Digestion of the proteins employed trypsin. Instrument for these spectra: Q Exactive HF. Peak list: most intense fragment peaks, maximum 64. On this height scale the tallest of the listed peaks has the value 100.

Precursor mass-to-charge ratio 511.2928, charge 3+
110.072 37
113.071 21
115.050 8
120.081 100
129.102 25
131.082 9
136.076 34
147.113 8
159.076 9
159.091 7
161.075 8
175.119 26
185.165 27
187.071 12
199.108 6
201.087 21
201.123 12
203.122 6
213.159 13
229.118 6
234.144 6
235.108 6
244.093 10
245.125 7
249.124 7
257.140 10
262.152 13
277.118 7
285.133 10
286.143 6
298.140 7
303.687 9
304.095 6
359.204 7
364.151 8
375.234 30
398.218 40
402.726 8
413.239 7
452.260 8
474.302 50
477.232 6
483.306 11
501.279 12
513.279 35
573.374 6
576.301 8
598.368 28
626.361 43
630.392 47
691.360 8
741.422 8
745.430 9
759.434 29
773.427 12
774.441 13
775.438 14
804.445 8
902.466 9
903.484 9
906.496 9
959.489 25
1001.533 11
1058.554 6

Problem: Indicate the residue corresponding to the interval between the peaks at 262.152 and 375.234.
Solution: Observed difference: 113.082. Matching residue: leucine or isoleucine (L/I). Residue mass: 113.084.

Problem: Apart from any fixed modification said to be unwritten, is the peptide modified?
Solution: No, nothing to report.

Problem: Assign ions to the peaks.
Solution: {"175.119": "y(1) +R", "262.152": "y(2) +S", "375.234": "y(3) +I", "474.302": "y(4) +V", "573.374": "y(5) +V", "630.392": "y(6) +G", "759.434": "y(7) +E", "906.496": "y(8) +F", "513.279": "b(4)", "257.140": "b(4)++", "626.361": "b(5) +I", "773.427": "b(6) +F", "902.466": "b(7) +E", "959.489": "b(8) +G", "1058.554": "b(9) +V", "245.125": "y(2)-NH3", "741.422": "y(7)-H2O", "598.368": "a(5)", "745.430": "a(6)", "159.076": "internal EG-CO", "185.165": "internal VI-CO", "187.071": "internal EG", "201.123": "internal IS", "213.159": "internal VI", "249.124": "internal FE-CO", "277.118": "internal FE", "120.081": "imm F"}

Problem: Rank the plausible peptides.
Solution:
#1 ERVQIFEGVVISR, 99%

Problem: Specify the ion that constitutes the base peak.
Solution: Peak m/z 120.081 -> imm F: the immonium ion of phenylalanine.